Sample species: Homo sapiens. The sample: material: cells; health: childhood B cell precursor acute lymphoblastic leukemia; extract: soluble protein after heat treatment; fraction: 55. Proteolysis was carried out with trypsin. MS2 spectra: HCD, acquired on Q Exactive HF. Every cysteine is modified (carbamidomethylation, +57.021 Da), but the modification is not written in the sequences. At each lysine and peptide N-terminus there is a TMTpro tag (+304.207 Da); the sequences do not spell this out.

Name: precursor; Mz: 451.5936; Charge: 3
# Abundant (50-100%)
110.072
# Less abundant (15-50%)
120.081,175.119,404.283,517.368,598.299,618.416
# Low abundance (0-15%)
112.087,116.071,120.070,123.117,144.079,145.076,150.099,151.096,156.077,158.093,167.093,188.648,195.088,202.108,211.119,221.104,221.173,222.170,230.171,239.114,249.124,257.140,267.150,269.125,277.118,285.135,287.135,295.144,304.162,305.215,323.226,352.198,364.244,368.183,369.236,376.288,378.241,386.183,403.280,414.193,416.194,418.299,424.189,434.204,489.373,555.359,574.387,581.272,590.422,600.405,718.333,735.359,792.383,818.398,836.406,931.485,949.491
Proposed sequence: VLTHFFER - 99%
Modified residues: only the fixed ones | Formula: C58[13C]7H98N14[15N]2O15 | Monoisotopic mass: 1351.7573 Da | Explained intensity: 89% | Bonds covered: 6 of 7 | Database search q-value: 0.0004 | Source protein: Xaa-Arg dipeptidase (PM20D2, Q8IYS1) | Residues: 61-68 | Observed mass: 1351.759 Da | Order taken from the database: none
Ions assigned: imm. H (110.072); imm. R-NH3 (112.087); imm. F (120.081); y1-NH3 (158.093); y1 (175.119); int(TH-CO) (211.119); int(TH-H2O) (221.104); int(TH) (239.114); int(FE-CO) (249.124); int(HF-CO) (257.140); int(FF-CO) (267.150); int(FE) (277.118); int(HF) (285.135); y2-NH3 (287.135); int(FF) (295.144); y2 (304.162); tag ion (305.215); int(LTH) (352.198); y5^2 (368.183); b4-H2O^2 (369.236); a1 (376.288); b4^2 (378.241); int(THF) (386.183); b1 (404.283); int(FFE) (424.189); y3-NH3 (434.204); a2 (489.373); b2 (517.368); y4-NH3 (581.272); a3 (590.422); y4 (598.299); b3-H2O (600.405); b3 (618.416); y5-NH3 (718.333); y5 (735.359); y6-H2O (818.398); y6 (836.406); y7-H2O (931.485); y7 (949.491)